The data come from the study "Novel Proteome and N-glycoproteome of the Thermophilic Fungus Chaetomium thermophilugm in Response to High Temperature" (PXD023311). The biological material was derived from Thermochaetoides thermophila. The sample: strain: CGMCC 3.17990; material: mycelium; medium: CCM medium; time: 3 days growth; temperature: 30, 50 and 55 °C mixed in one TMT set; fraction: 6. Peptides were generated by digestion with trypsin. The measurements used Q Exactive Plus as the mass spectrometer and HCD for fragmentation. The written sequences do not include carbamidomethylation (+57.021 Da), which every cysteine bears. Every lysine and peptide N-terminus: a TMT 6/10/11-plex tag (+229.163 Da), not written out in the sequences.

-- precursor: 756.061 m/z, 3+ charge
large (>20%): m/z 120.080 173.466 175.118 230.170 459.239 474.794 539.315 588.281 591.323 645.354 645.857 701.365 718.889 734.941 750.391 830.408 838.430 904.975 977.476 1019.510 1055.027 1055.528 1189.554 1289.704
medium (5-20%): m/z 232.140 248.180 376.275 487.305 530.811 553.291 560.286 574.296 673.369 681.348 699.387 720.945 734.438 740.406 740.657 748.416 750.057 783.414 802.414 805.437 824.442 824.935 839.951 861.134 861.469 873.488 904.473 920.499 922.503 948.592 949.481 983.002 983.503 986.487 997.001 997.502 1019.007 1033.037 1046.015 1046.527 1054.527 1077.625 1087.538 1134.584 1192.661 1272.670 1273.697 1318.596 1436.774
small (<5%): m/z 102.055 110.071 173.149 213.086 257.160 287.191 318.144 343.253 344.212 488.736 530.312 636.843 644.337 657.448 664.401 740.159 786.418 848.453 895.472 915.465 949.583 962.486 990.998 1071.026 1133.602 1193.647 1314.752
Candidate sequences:
#1 GGDEIEFPDEKPGYVR (99%)
Elemental formula: C96[13C]8H158N22[15N]2O32; Monoisotopic mass: 2265.1683 Da; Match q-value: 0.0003; Taxon: Chaetomium thermophilum; Observed mass: 2265.161 Da; Residues the ladder does not order: P8-D9, P12-G13
Identified fragments:
- imm(E), 102.055
- imm(F), 120.080
- y1, 175.118
- int. PD, 213.086
- intact tag, 230.170
- y2-NH3, 257.160
- b1, 287.191
- int. PGY, 318.144
- b2, 344.212
- b3, 459.239
- y6(2+), 474.794
- int. EK, 487.305
- y7-H2O(2+), 530.312
- y7-H2O(2+)+i, 530.811
- y7(2+), 539.315
- a4, 560.286
- y5-NH3, 574.296
- b4, 588.281
- y5, 591.323
- y9-NH3(2+), 636.843
- y9(2+), 645.354
- y9(2+)+i, 645.857
- a5, 673.369
- int. PDEK, 699.387
- b5, 701.365
- y10(2+), 718.889
- precursor-H2O(3+), 750.057
- precursor-NH3(3+), 750.391
- y11(2+), 783.414
- a6, 802.414
- b6, 830.408
- b11(2+), 838.430
- y12(2+), 839.951
- y13-H2O(2+), 895.472
- y13(2+), 904.473
- y13(2+)+i, 904.975
- b13(2+), 915.465
- a7, 949.481
- b7, 977.476
- b14(2+), 997.001
- b14(2+)+i, 997.502
- b15(2+), 1046.527
- y7, 1077.625
- b9, 1189.554
- y9-NH3, 1272.670
- y9, 1289.704
- b10, 1318.596
- y10, 1436.774